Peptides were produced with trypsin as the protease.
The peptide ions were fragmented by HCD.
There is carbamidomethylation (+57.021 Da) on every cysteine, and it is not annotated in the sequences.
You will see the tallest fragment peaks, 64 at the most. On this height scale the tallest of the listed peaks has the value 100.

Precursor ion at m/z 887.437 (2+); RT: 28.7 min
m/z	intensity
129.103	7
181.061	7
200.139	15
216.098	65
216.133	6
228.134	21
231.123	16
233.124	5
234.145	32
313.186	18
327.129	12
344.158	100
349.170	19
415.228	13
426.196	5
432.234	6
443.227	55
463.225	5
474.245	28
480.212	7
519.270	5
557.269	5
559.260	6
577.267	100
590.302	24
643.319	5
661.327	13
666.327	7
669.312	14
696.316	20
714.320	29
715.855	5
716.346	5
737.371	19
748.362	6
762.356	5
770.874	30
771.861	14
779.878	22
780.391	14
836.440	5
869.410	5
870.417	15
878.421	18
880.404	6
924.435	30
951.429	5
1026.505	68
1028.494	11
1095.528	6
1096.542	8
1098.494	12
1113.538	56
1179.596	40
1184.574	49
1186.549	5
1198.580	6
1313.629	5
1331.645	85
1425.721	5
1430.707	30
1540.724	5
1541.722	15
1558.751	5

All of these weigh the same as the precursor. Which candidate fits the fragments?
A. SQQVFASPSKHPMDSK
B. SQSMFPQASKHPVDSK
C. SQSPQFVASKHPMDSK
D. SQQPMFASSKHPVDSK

A
Count the b and y ions that match: 24 for A, 8 for B, 11 for C and 11 for D.

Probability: 0.99
Assignments: 344.158: b3; 577.267: y5; 1331.645: y12; 1026.505: y9; 216.098: b2; 1113.538: y10; 443.227: b4; 1184.574: y11; 1179.596: b11-18; 234.145: y2; 770.874: b14(2+); 1430.707: y13; 714.320: y6; 590.302: b5; 779.878: y14(2+); 228.134: internal-QV; 696.316: y6-18; 349.170: y3; 878.421: prec-18(2+); 313.186: internal-PSK; 1541.722: y14-17; 200.139: internal-QV-28; 415.228: a4; 661.327: b6; 327.129: b3-17; 480.212: y4; 129.103: y1-18; 666.327: y12(2+); 216.133: y2-18; 1095.528: y10-18; 748.362: b7; 559.260: y5-18; 1540.724: b14; 557.269: y10(2+); 426.196: b4-17; 715.855: y13(2+); 643.319: b6-18; 1425.721: b13; 1558.751: y14; 762.356: b14-17(2+); 1313.629: y12-18